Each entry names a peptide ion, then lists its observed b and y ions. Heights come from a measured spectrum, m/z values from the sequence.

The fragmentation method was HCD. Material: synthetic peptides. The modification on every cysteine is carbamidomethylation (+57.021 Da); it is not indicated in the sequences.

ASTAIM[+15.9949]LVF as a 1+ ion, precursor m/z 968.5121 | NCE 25
166.09 1 y1
260.12 2 b3
265.15 3 y2
331.16 21 b4
378.24 2 y3
444.25 26 b5
525.27 38 y4
591.28 65 b6
638.36 8 y5
704.36 100 b7
803.43 80 b8
810.44 4 y7

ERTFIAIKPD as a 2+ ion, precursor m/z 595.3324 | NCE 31
231.10 100 y2
359.19 10 y3
528.81 7 b9^2+
530.81 2 y9^2+
647.35 3 b5
718.39 11 b6
803.47 9 y7
831.47 23 b7
959.57 47 b8

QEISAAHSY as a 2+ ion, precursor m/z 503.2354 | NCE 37
182.08 24 y1
258.11 39 b2
269.11 33 y2
369.18 6 b7^2+
371.19 9 b3
406.17 94 y3
412.70 7 b8^2+
477.21 28 y4
548.25 36 y5
635.28 100 y6
748.36 28 y7

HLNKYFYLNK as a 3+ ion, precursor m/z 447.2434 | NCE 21
147.11 36 y1
247.15 93 b4^2+
251.15 46 b2
261.16 29 y2
269.16 3 y4^2+
328.68 95 b5^2+
342.69 16 y5^2+
365.19 15 b3
374.24 35 y3
402.21 59 b6^2+
424.22 52 y6^2+
483.75 26 b7^2+
488.27 8 y7^2+
493.29 65 b4
537.30 100 y4
540.29 26 b8^2+
545.29 39 y8^2+
597.31 16 b9^2+
601.83 52 y9^2+
656.35 7 b5
684.37 99 y5
803.42 5 b6
847.43 17 y6
966.48 2 b7
975.53 2 y7

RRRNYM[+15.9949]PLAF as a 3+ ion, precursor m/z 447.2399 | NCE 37
166.09 100 y1
235.16 3 b3^2+
237.12 15 y2
292.18 6 b4^2+
313.21 2 b2
373.71 10 b5^2+
447.23 33 b6^2+
469.31 1 b3
495.76 8 b7^2+
552.30 14 b8^2+
587.82 4 b9^2+